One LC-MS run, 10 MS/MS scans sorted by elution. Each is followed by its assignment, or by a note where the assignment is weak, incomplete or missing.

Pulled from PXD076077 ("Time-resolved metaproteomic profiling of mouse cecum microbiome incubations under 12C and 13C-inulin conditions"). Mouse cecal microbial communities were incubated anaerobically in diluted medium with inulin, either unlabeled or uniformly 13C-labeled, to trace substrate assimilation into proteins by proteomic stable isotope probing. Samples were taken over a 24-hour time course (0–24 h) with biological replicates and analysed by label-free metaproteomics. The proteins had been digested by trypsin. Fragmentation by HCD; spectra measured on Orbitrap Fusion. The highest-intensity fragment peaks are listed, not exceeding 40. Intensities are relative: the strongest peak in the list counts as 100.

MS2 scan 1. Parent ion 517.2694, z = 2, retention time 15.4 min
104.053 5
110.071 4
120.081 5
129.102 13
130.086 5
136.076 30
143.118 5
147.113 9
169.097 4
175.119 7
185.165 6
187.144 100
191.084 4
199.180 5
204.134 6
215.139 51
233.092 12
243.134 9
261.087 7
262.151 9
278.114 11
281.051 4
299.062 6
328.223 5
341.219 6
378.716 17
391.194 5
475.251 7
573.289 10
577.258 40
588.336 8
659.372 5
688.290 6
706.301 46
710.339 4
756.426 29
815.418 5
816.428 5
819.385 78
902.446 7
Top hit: none found
Seems to contain ions of: TLLEGEESR, 2+, precursor 517.26. Ions: y1 175.119, b2 215.139, y2 262.151, b3 328.223, y3 391.194, y5 577.258, y6 706.301, y7 819.385

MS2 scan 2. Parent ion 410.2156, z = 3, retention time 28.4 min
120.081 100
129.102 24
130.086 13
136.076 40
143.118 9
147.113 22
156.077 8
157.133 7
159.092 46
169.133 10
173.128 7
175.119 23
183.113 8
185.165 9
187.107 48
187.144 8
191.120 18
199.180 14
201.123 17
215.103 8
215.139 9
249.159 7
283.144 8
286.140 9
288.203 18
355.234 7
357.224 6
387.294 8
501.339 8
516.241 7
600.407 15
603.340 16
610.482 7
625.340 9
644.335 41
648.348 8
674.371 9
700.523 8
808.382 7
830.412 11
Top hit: LGDIWPERDK 85%
Monoisotopic mass: 1227.6248 Da
Mass error: +0.1 ppm
Share of listed intensity explained: 27%
Order taken from the database: L1-D3, P6-D9
Fragment ions:
| m/z | ion |
|---|---|
| 147.113 | y1 |
| 644.335 | y5 |
| 830.412 | y6 |
| 286.140 | b3 |
| 129.102 | y1-H2O |
| 130.086 | y1-NH3 |
| 143.118 | a2 |
| 159.092 | Imm-W |

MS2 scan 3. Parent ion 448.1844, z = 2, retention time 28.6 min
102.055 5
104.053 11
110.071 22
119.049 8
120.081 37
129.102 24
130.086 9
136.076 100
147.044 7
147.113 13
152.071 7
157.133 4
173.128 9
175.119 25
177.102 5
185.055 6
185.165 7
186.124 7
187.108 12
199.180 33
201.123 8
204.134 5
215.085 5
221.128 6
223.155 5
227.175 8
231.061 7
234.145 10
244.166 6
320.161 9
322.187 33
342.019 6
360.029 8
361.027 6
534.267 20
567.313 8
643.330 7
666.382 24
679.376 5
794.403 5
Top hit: DDMPDFR 55%
Fragment ions:
| m/z | ion |
|---|---|
| 175.119 | y1 |
| 322.187 | y2 |
| 534.267 | y4 |
| 231.061 | b2 |
| 104.053 | Imm-M |
| 120.081 | Imm-F |

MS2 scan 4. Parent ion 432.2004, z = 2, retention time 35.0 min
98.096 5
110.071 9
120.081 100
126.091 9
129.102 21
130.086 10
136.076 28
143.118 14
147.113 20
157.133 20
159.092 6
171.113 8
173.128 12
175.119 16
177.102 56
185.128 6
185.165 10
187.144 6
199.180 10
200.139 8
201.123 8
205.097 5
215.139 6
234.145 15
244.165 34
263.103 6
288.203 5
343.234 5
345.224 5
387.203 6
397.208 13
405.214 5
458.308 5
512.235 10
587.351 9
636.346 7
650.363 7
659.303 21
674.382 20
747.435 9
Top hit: GFFDYSK 85%
Monoisotopic mass: 862.3861 Da
Mass error: +0.1 ppm
Share of listed intensity explained: 53%
Order taken from the database: G1-F2
Fragment ions:
| m/z | ion |
|---|---|
| 147.113 | y1 |
| 234.145 | y2 |
| 397.208 | y3 |
| 512.235 | y4 |
| 659.303 | y5 |
| 205.097 | b2 |
| 129.102 | y1-H2O |
| 130.086 | y1-NH3 |
| 177.102 | a2 |
| 263.103 | int. FD |
| 120.081 | Imm-F |
| 136.076 | Imm-Y |

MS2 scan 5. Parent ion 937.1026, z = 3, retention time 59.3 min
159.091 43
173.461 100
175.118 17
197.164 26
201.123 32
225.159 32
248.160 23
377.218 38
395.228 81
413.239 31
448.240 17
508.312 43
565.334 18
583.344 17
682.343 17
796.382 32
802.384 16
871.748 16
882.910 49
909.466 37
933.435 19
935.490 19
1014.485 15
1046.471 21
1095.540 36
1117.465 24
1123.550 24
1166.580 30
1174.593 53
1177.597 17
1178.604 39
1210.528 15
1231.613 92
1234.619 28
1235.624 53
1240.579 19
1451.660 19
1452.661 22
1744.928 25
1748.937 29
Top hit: none found

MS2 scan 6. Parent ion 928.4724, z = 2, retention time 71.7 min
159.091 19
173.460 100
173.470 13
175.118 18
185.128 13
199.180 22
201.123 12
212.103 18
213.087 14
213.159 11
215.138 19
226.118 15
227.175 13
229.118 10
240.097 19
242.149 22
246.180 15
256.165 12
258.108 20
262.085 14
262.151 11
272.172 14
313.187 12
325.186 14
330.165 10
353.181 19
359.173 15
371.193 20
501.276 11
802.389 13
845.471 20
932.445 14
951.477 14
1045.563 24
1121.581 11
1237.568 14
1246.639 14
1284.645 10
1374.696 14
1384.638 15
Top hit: unidentified

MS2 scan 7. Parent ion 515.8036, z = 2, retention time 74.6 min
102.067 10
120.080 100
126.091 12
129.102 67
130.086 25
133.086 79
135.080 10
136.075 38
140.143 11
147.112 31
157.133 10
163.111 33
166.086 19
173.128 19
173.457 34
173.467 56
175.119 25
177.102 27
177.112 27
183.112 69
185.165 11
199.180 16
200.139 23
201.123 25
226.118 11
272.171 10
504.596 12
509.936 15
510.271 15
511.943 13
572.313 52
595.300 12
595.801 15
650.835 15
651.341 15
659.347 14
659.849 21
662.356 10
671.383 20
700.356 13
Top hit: no reliable match

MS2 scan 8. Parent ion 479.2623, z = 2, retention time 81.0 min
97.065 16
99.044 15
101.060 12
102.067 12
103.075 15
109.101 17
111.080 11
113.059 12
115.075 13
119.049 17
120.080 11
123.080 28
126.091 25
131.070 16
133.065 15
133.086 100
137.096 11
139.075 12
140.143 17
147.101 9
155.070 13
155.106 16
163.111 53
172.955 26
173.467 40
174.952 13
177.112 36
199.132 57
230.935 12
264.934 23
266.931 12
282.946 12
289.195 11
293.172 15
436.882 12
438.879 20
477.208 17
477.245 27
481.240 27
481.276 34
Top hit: no reliable match

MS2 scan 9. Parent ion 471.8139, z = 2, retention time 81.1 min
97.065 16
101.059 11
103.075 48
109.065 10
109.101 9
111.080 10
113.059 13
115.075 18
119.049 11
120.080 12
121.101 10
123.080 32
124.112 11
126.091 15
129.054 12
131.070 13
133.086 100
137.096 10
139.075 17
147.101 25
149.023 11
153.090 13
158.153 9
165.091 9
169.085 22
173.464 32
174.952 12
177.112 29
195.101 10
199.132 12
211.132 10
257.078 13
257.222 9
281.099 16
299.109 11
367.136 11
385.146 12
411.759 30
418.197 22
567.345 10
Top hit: none found

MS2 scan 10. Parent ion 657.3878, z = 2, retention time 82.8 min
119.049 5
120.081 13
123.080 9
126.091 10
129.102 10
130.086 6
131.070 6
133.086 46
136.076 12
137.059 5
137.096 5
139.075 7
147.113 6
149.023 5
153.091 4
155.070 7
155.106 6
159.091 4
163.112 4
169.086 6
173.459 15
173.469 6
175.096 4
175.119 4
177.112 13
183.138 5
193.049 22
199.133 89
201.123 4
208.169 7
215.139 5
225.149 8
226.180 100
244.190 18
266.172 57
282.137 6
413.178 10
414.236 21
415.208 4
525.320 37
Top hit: no reliable match